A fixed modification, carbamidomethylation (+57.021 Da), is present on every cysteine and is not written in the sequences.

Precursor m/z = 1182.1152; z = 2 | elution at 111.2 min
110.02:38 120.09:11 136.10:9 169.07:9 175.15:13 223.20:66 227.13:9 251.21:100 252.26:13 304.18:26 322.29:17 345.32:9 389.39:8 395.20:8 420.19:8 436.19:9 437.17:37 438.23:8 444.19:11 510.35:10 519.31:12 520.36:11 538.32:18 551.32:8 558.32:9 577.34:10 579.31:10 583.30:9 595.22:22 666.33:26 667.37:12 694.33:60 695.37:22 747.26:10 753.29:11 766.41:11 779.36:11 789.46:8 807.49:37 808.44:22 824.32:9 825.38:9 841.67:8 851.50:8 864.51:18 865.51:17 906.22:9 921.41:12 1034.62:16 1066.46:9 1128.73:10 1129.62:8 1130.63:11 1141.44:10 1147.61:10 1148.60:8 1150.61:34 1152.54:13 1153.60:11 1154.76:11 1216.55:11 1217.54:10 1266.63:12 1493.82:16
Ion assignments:
175.15 y1 +R
436.19 y3 +FN
583.30 y4 +M(ox)
1129.62 y10
1216.55 y11 +S
251.21 b2 +HL
322.29 b3 +A
437.17 b4 +D
538.32 b5 +T
595.22 b6 +G
694.33 b7 +V
807.49 b8 +L
864.51 b9 +G
921.41 b10 +G
1034.62 b11 +I
1147.61 b12 +I
304.18 b3-H2O
577.34 b6-H2O
789.46 b8-H2O
223.20 a2
510.35 a5
666.33 a7
120.09 immonium F
136.10 immonium Y
438.23 b4 isotope
695.37 b7 isotope
808.44 b8 isotope
1148.60 b12 isotope
1217.54 y11 isotope
Ranked matches:
1) HLADTGVLGGIISGAIAAYM(ox)FNR (almost certain)
Modified residues: oxidation on M20; Elemental formula: C105H167N29O31S; Monoisotopic mass: 2362.2104 Da; Precursor mass error: +2.3 ppm; Bond coverage: 15 of 22; Residues whose order the peaks leave open: H1-L2, G14-Y19, F21-N22

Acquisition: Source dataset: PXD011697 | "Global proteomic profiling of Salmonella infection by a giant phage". The biological source of the sample is Salmonella phage SPN3US. The sample: material: cells; medium: M9CA medium with glucose. Peptides were generated by digestion with trypsin. For these measurements the instrument was Orbitrap Fusion Lumos. Fragment masses are of low resolution, good to about 0.5 m/z.